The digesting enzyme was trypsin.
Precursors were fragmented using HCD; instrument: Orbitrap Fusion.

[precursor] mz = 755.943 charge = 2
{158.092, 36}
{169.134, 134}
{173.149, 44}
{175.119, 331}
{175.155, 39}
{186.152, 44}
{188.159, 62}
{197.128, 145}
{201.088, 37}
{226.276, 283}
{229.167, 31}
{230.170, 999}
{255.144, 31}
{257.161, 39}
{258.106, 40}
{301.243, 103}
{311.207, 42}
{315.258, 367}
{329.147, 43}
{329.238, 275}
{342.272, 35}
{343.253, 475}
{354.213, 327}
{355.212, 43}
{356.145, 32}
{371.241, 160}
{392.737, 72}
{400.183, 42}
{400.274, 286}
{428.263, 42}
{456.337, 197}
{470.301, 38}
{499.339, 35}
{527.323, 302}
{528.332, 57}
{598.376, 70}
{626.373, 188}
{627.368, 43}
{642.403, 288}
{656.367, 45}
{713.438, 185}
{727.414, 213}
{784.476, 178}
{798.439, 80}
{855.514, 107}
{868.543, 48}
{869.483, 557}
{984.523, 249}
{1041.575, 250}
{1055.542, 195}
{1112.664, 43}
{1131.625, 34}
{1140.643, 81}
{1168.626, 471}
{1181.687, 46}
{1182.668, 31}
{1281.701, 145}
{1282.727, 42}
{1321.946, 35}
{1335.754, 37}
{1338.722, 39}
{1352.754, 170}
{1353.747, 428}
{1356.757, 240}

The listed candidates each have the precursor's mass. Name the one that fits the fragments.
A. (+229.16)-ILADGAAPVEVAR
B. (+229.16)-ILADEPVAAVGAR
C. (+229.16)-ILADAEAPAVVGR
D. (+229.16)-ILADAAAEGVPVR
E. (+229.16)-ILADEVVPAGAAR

Candidate D: (+229.16)-ILADAAAEGVPVR.

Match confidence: 99%
Identified fragments: 230.170: intact tag | 869.483: y9 | 343.253: b1 | 1168.626: y12 | 315.258: a1 | 175.119: y1 | 354.213: y3-NH3 | 527.323: y5 | 642.403: b4 | 1041.575: b9 | 984.523: y10 | 727.414: y7 | 456.337: b2 | 1055.542: y11 | 713.438: b5 | 784.476: b6 | 371.241: y3 | 197.128: int(VP) | 169.134: int(VP-CO) | 855.514: b7 | 1140.643: b10 | 798.439: y8 | 656.367: y6 | 329.147: int(ADAA) | 258.106: int(ADA) | 257.161: y2-NH3 | 470.301: y4 | 201.088: int(AE) | 158.092: y1-NH3